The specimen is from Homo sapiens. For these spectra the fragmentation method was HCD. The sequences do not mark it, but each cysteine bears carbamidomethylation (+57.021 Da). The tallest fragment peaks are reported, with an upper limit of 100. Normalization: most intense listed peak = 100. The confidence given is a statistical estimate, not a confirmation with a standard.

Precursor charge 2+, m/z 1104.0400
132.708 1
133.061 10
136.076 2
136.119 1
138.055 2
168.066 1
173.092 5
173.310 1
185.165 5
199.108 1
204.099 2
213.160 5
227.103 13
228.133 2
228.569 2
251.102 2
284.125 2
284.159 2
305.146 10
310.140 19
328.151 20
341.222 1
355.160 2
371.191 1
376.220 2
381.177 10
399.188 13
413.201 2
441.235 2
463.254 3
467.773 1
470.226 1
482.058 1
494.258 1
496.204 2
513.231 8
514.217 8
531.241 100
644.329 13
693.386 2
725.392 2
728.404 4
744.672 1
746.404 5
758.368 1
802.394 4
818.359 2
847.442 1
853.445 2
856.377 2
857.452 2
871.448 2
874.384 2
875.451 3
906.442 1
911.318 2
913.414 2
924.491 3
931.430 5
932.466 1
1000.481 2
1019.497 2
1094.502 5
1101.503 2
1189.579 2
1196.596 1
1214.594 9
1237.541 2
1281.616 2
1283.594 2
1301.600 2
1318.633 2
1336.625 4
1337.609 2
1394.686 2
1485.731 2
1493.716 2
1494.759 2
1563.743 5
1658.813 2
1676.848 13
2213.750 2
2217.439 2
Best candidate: IVYSPSVEGSSTELNLPETAN
Confidence: 99%
Monoisotopic mass: 2206.0641 Da | Organism: Homo sapiens | Neutral mass: 2206.065 Da
Ions assigned: 133.061 -> y1, 204.099 -> y2, 305.146 -> y3, 531.241 -> y5, 644.329 -> y6, 758.368 -> y7, 871.448 -> y8, 1000.481 -> y9, 213.160 -> b2, 376.220 -> b3, 463.254 -> b4, 746.404 -> b7, 875.451 -> b8, 932.466 -> b9, 1019.497 -> b10, 1336.625 -> b13, 1563.743 -> b15, 1676.848 -> b16, 513.231 -> y5-H2O, 514.217 -> y5-NH3, 853.445 -> y8-H2O, 728.404 -> b7-H2O, 857.452 -> b8-H2O, 1189.579 -> b12-H2O, 1318.633 -> b13-H2O, 1658.813 -> b16-H2O, 185.165 -> a2, 173.092 -> TA internal, 199.108 -> PE-CO internal, 227.103 -> PE internal, 228.133 -> LN internal, 251.102 -> YS internal, 284.159 -> PSV internal, 310.140 -> PET-H2O internal, 328.151 -> PET internal, 371.191 -> SPSV internal, 399.188 -> PETA internal, 413.201 -> PSVE internal, 441.235 -> LPET internal, 470.226 -> PSVEG internal, 136.076 -> immonium Y